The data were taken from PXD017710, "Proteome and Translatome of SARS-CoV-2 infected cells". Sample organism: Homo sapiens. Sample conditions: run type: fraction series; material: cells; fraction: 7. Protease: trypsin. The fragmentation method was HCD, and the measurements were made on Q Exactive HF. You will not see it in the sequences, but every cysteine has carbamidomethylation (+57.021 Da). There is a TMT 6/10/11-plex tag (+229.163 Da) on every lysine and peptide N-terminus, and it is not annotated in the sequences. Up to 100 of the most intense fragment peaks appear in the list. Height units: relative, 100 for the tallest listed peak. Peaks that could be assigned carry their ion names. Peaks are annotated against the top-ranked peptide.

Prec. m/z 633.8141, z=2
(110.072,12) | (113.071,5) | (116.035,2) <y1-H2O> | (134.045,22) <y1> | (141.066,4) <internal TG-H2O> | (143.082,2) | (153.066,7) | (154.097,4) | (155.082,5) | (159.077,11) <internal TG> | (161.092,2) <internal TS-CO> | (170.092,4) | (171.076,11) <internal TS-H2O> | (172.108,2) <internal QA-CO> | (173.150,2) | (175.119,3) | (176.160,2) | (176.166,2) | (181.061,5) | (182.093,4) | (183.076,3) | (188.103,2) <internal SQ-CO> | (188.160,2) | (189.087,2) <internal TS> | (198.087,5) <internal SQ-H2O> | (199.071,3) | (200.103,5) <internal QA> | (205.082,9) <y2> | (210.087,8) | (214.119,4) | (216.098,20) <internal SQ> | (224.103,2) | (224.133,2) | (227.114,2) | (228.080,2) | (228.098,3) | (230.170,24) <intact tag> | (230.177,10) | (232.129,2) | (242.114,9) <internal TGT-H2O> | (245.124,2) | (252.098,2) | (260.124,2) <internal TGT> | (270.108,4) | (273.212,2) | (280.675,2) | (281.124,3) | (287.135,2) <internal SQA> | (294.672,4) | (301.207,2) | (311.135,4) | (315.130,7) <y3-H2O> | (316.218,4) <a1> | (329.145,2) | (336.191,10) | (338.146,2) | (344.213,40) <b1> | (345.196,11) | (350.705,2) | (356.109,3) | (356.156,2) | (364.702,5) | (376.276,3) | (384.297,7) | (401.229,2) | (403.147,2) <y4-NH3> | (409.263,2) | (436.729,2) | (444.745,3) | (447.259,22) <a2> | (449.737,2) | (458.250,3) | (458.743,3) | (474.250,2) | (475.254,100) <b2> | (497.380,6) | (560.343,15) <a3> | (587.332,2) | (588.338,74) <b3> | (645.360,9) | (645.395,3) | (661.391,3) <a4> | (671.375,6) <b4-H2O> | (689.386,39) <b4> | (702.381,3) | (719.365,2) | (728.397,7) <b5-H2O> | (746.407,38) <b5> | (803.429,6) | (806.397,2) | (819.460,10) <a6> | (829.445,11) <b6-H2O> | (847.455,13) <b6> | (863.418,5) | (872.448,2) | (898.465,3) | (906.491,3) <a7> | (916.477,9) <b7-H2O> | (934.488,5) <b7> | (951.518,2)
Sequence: NMITGTSQAD - 0.99
Chemical formula: C48[13C]4H88N13[15N]O20S; Error: +0.9 ppm; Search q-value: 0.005; Precursor neutral mass: 1265.614 Da